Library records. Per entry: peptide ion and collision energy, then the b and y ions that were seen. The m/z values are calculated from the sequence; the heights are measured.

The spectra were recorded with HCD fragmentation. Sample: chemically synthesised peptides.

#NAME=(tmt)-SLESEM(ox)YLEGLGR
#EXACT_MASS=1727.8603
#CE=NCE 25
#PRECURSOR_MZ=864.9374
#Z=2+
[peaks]
175.119 (38) y1 | 232.140 (12) y2
317.202 (37) b1 | 402.246 (100) y4
430.286 (33) b2 | 531.289 (10) y5
559.329 (71) b3 | 644.373 (14) y6
646.361 (11) b4 | 775.404 (35) b5
807.436 (18) y7 | 922.439 (21) b6
954.471 (16) y8 | 1085.502 (21) b7
1170.546 (34) y10 | 1198.586 (9) b8
1299.589 (13) y11 | 1327.629 (47) b9
1384.650 (6) b10 | 1412.673 (12) y12
1497.734 (9) b11 | 1554.756 (20) b12

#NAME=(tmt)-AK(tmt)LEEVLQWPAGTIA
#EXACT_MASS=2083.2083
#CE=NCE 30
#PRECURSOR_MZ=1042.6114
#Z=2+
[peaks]
203.139 (2) y2 | 301.207 (1) b1
529.298 (32) y6 | 621.397 (16) b7++
658.465 (2) b2 | 685.426 (100) b8++
715.377 (12) y7 | 771.549 (1) b3
778.466 (38) b9++ | 826.992 (6) b10++
862.511 (7) b11++ | 891.022 (6) b12++
900.592 (3) b4 | 941.546 (6) b13++
1029.635 (7) b5 | 1128.703 (10) b6
1241.787 (13) b7 | 1369.846 (30) b8
1555.925 (13) b9

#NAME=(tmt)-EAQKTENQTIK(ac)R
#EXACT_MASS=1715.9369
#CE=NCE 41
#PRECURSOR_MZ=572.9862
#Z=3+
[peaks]
175.119 (78) y1 | 345.224 (45) y2
458.309 (51) y3 | 559.356 (70) y4
686.403 (24) b4 | 687.415 (41) y5
801.458 (100) y6 | 930.500 (25) y7
1031.548 (25) y8

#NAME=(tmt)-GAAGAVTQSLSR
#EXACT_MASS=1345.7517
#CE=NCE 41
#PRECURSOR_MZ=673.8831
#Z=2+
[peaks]
175.119 (50) y1 | 262.151 (10) y2
287.192 (26) b1 | 358.229 (31) b2
375.235 (7) y3 | 429.266 (18) b3
462.267 (10) y4 | 486.287 (30) b4
557.324 (100) b5 | 590.326 (6) y5
656.393 (66) b6 | 691.373 (11) y6
757.441 (30) b7 | 790.442 (7) y7
861.479 (7) y8 | 885.499 (14) b8
918.500 (19) y9 | 972.531 (16) b9
989.537 (19) y10 | 1060.575 (11) y11
1085.615 (3) b10

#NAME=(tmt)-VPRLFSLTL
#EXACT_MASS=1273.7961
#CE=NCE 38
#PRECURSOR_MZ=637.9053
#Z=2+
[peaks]
132.102 (17) y1 | 233.150 (75) y2
329.239 (100) b1 | 346.234 (2) y3
348.242 (6) b4++ | 421.776 (14) b5++
465.292 (39) b6++ | 521.834 (40) b7++
572.358 (56) b8++ | 582.393 (4) b3
695.477 (1) b4 | 842.545 (2) b5
849.519 (1) y7 | 929.577 (10) b6
946.572 (70) y8 | 1042.661 (9) b7
1143.709 (3) b8

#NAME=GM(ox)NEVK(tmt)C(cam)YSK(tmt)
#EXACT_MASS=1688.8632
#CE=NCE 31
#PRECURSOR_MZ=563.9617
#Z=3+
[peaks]
205.064 (15) b2 | 319.107 (7) b3
376.276 (15) y1 | 393.704 (3) y4++
448.150 (9) b4 | 452.742 (4) b6++
463.308 (50) y2 | 532.757 (4) b7++
547.218 (2) b5 | 572.333 (100) y5++
614.289 (4) b8++ | 621.868 (54) y6++
626.371 (28) y3 | 686.389 (24) y7++
743.410 (65) y8++ | 786.402 (35) y4
904.476 (2) b6